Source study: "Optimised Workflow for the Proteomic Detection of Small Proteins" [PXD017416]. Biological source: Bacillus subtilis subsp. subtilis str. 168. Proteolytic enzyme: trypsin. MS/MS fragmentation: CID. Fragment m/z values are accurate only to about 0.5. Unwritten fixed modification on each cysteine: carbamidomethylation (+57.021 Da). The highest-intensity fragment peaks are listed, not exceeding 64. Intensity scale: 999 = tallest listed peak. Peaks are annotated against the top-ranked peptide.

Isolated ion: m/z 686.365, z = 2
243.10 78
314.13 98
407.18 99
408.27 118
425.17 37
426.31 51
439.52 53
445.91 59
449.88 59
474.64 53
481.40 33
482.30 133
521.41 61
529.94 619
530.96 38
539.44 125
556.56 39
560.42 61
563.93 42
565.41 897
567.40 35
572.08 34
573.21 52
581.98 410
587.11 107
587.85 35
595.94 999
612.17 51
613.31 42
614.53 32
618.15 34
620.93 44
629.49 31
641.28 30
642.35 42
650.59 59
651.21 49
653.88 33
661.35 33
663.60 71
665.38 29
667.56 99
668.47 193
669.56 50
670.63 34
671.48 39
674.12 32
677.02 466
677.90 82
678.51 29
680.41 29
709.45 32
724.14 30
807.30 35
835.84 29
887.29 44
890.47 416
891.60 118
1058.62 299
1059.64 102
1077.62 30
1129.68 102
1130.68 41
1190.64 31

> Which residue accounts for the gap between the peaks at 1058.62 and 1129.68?
Peak-to-peak difference 71.06; matches alanine (A), residue mass 71.04.

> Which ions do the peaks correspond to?
595.94 [b11^2]; 565.41 [y4]; 529.94 [y9^2]; 677.02 [p-18^2]; 890.47 [y7]; 1058.62 [y9]; 482.30 [b5]; 539.44 [b10^2]; 891.60 [y7 M+1]; 1129.68 [y10]; 314.13 [b3]; 243.10 [b2]; 445.91 [y7^2]; 1130.68 [y10 M+1]; 481.40 [y8^2]; 1190.64 [b11]; 1077.62 [b10]; 680.41 [y5]

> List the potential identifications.
LEAPAPIDRNIY, 0.99

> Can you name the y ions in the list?
y4, y5, y7, y8, y9 and y10.